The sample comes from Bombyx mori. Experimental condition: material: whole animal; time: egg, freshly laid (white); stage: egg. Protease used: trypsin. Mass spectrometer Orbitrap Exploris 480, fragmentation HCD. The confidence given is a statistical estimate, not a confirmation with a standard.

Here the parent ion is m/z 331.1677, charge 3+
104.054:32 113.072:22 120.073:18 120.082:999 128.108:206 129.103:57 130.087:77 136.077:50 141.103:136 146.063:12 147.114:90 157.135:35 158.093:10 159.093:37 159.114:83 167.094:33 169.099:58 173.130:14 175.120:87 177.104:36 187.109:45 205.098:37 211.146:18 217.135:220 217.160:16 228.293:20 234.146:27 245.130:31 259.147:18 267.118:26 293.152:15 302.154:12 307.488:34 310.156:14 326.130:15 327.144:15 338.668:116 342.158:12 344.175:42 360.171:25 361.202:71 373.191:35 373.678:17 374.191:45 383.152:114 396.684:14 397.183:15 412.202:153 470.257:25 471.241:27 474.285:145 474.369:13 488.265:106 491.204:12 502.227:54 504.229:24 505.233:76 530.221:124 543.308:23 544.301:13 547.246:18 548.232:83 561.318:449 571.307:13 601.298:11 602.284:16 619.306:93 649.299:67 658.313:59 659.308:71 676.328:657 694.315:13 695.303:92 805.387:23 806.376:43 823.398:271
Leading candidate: APFGMH(+57.02)FK
Confidence: 75%
Competing matches: something else - 25%
Annotated peaks: 104.054 -> M immonium, 120.082 -> F immonium, 129.103 -> y(1)-18, 130.087 -> y(1)-17, 141.103 -> a(2), 147.114 -> y(1), 169.099 -> b(2), 177.104 -> int FG-28, 205.098 -> int FG, 217.135 -> int PF-28, 245.130 -> int PF, 302.154 -> int PFG, 307.488 -> y(7)^3, 310.156 -> y(4)^2, 326.130 -> int MH(+57.02), 338.668 -> y(5)^2, 342.158 -> int H(+57.02)F, 373.191 -> b(4), 383.152 -> int GMH(+57.02), 412.202 -> y(6)^2, 470.257 -> y(3)-18, 471.241 -> y(3)-17, 488.265 -> y(3), 504.229 -> b(5), 530.221 -> int FGMH(+57.02), 601.298 -> y(4)-18, 602.284 -> y(4)-17, 619.306 -> y(4), 676.328 -> y(5), 806.376 -> y(6)-17, 823.398 -> y(6)